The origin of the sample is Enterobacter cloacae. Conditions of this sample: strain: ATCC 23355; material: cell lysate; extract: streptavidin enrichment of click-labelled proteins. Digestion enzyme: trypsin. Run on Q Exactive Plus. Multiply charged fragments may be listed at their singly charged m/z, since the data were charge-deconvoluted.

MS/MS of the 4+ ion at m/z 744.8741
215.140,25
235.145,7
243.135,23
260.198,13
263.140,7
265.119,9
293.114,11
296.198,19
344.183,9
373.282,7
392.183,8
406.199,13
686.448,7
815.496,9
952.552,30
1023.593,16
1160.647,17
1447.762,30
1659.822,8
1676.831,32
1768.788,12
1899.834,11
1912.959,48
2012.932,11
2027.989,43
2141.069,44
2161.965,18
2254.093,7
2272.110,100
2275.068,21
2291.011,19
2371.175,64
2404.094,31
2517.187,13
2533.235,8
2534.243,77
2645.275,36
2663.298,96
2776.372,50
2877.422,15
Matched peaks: y2 +LK (260.198); y3 +L (373.282); y6 +LAE (686.448); y7 +E (815.496); y8 +H (952.552); y9 +A (1023.593); y10 +H (1160.647); y13 +GTE (1447.762); y15 +ND (1676.831); y17 +HV (1912.959); y18 +D (2027.989); y19 +L (2141.069); y20 +M (2272.110); y21 +V (2371.175); y22 +Y (2534.243); y23 +E (2663.298); y24 +I (2776.372); y25 +T (2877.422); y20-H2O (2254.093); y23-H2O (2645.275); b3-H2O (296.198); TI internal (215.140); YV-CO internal (235.145); IE internal (243.135); YV internal (263.140); EY-CO internal (265.119); EY internal (293.114); TIE internal (344.183); EYV internal (392.183); IEY internal (406.199)
Ranked matches:
- VTIEYVMLDHVNDGTEHAHELAELLK (prob. 0.99)
Modified residues: none
Precursor error: -0.9 ppm
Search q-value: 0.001
Source protein: Dual-specificity RNA methyltransferase RlmN (trmG/rlmN, A0A7H9JW16)
Protein's organism: Enterobacter cloacae
Measured neutral mass: 2975.467 Da